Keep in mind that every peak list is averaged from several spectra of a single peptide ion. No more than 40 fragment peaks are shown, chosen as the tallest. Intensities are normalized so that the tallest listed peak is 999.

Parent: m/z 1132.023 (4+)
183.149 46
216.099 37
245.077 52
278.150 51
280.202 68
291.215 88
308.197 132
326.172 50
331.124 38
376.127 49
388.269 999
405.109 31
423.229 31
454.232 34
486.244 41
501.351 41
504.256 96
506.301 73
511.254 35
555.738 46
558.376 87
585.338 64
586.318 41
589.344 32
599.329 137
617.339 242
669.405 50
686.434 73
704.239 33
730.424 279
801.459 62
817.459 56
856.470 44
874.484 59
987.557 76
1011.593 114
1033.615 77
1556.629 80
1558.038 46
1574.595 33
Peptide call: (itraq4)-ASNSLISGLS(ph)QDEEDPPLPPT(ph)PM(ox)NSLVDEC(cam)PLDQGLPK(itraq4) 35% / (itraq4)-ASNSLISGLSQDEEDPPLPPT(ph)PM(ox)NS(ph)LVDEC(cam)PLDQGLPK(itraq4) 35% / (itraq4)-ASNSLISGLS(ph)QDEEDPPLPPTPM(ox)NS(ph)LVDEC(cam)PLDQGLPK(itraq4) 20%
Source protein: Exopolyphosphatase PRUNE1 (Prune1, Q8BIW1)
Location: 391-428
Organism: Mus musculus
Fragment ions, assuming the first: internal DE 245.077 | y1 291.215 | internal PPL 308.197 | internal PLD 326.172 | internal PPT(ph) 376.127 | y2 388.269 | internal DEC(cam) 405.109 | internal DPPL 423.229 | internal PLDQ 454.232 | b4-H2O 486.244 | y3 501.351 | b4 504.256 | y8 2+ 506.301 | internal PLDQG 511.254 | y4 558.376 | y9 2+ 586.318 | a5 589.344 | b5-H2O 599.329 | b5 617.339 | y5-NH3 669.405 | y5 686.434 | b6 730.424 | y6 801.459 | b7 817.459 | b8-H2O 856.470 | b8 874.484 | b9 987.557 | y8 1011.593

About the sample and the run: The sample was sourced from Mus musculus. Fragmentation was done with HCD.